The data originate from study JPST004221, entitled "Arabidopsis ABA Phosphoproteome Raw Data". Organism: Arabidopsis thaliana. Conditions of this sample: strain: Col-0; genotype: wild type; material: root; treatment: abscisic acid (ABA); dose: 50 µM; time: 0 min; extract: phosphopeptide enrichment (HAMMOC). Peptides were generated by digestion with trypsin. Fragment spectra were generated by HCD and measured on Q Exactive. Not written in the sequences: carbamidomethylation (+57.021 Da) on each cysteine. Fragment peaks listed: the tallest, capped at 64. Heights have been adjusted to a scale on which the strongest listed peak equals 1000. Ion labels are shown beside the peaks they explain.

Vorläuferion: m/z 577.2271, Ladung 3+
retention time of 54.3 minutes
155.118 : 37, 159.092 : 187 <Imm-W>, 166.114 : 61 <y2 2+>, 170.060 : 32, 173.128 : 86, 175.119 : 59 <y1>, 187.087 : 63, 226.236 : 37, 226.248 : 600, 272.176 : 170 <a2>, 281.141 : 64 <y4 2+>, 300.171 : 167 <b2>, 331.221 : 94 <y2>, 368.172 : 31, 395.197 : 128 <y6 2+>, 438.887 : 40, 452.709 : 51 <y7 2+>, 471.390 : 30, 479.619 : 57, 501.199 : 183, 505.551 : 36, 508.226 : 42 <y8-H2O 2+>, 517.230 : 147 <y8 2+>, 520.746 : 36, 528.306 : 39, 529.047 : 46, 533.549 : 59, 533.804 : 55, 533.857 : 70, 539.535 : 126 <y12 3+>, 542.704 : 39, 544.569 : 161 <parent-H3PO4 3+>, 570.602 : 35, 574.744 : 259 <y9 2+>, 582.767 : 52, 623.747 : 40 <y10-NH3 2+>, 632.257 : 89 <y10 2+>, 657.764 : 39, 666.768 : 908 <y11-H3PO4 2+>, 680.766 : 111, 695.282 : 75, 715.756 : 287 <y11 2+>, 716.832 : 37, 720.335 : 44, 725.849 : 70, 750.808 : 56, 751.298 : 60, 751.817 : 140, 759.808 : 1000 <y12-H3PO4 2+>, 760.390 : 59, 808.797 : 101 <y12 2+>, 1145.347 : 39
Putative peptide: IWS(+79.97)DDEDIDDDRR
Probability correct: 99%
Could also be: none in contention
Chemical formula: C67H101N20O32P
Error: -1.9 ppm
Backbone bonds with an ion: 10 of 12